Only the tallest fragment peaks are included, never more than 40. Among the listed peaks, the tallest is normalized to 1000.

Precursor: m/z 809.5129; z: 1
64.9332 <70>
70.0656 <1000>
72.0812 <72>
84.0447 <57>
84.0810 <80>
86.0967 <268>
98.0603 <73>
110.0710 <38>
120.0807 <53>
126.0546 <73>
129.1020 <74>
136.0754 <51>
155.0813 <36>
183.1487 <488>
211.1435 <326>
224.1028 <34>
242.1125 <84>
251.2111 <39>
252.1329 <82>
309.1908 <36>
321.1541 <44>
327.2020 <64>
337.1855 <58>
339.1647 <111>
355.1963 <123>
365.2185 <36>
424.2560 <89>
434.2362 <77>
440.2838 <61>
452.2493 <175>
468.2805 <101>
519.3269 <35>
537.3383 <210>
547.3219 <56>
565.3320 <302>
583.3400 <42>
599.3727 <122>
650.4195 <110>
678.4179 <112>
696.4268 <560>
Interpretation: IPPGSILL
ID confidence: weak, 50%
Also possible: IPPGSILI [weak, 50%]
Annotation for the leading candidate:
- P immonium, 70.0656
- L/I immonium, 86.0967
- int(PG), 155.0813
- a2, 183.1487
- b2, 211.1435
- int(PGS-H2O), 224.1028
- int(PGS), 242.1125
- int(PPG), 252.1329
- int(PPGS), 339.1647
- int(PGSI), 355.1963
- b4, 365.2185
- a5, 424.2560
- b5-H2O, 434.2362
- b5, 452.2493
- int(PGSIL), 468.2805
- a6, 537.3383
- b6-H2O, 547.3219
- b6, 565.3320
- y6, 599.3727
- a7, 650.4195
- b7, 678.4179
- y7, 696.4268

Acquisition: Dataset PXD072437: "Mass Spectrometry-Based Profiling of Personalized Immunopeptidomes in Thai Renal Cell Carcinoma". The sample was prepared from Homo sapiens. Sample details: material: kidney tumour tissue; clinical group: renal cell carcinoma; extract: HLA class I immunopeptides (W6/32 immunoprecipitation); fraction: 6. These are peptides measured without any protease digest. Acquired on Q Exactive HF.